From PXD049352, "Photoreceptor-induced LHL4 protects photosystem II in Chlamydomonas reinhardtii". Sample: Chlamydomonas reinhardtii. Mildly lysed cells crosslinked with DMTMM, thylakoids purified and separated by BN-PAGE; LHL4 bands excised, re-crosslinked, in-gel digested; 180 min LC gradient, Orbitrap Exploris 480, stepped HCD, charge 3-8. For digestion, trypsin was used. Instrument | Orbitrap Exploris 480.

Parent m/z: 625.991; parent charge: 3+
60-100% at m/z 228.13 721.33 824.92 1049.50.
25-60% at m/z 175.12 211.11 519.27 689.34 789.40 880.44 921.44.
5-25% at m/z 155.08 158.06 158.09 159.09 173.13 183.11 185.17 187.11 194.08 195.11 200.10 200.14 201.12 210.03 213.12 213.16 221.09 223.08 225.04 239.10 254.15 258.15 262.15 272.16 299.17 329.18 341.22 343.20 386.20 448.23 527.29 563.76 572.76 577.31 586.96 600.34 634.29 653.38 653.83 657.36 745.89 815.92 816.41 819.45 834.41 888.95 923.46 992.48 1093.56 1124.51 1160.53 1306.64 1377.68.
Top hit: VQAVTAQM(+31.99)EAALKEQAR
Reliability: unlikely
Peak identities: {"158.09": "y1-NH3", "175.12": "y1", "200.14": "a2", "211.11": "b2-NH3", "228.13": "b2", "254.15": "internal AVT-H2O", "272.16": "internal AVT", "299.17": "b3", "343.20": "internal AVTA", "386.20": "internal KEQ", "653.83": "y11^2+", "689.34": "y12^2+", "789.40": "y14^2+", "815.92": "b15^2+", "816.41": "y15-NH3^2+", "824.92": "y15^2+", "880.44": "y16-NH3^2+", "888.95": "y16^2+", "1306.64": "y11", "1377.68": "y12"}